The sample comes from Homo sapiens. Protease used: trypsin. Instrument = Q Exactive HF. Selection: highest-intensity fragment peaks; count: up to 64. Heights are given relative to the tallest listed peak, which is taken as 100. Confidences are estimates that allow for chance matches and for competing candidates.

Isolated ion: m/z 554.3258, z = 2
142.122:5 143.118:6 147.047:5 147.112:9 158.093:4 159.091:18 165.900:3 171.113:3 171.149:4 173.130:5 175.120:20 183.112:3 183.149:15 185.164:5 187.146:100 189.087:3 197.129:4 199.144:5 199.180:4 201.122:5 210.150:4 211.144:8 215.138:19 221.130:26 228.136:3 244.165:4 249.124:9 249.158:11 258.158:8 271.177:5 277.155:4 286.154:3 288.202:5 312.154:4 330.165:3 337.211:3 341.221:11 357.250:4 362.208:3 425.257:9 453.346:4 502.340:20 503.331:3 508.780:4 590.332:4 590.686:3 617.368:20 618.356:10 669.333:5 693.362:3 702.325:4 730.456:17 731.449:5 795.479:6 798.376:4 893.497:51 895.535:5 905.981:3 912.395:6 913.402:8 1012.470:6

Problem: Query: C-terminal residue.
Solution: Arginine, i.e. R.

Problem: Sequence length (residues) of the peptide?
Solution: 9 residues.

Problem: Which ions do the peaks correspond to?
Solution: y1 (175.120) | y2 (288.202) | y4 (502.340) | y5 (617.368) | y6 (730.456) | y7 (893.497) | b2 (215.138) | y1-NH3 (158.093) | y2-NH3 (271.177) | b2-H2O (197.129) | a2 (187.146) | IY internal (277.155)

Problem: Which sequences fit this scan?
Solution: TIYLN[+0.9840]TLLR, 0.99

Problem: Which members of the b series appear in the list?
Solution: b2.

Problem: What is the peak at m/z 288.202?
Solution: The annotation at m/z 288.202 is y2, which stands for the last 2 residues (LR), charge 1+.